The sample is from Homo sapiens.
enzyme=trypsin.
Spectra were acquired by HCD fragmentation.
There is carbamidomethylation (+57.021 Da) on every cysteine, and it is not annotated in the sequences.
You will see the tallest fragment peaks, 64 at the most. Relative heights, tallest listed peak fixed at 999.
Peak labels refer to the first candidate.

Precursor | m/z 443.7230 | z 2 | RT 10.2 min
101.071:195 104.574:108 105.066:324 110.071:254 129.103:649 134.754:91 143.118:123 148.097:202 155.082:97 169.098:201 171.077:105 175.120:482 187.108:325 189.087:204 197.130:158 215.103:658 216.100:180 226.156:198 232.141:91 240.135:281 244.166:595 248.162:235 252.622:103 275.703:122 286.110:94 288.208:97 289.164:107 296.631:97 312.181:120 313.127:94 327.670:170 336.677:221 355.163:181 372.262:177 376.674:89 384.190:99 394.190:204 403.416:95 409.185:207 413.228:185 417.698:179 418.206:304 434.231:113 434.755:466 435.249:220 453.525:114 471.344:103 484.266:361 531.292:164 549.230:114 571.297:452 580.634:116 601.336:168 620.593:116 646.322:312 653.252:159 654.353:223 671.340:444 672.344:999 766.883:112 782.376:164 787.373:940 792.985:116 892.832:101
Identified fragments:
y6: 672.344
y7: 787.373
b2: 215.103
y1: 175.120
y5: 571.297
y4: 484.266
a2: 187.108
Imm-H: 110.071
y6^2: 336.677
y7^2: 394.190
y3: 413.228
y6-H2O^2: 327.670
y2: 312.181
Top hit: VDTSATHR
Certainty: almost certain
Calculated mass: 885.4304 Da; Precursor error: +1.1 ppm; Matched intensity: 36%; Backbone bonds with an ion: 7 of 7; Precursor neutral mass: 885.431 Da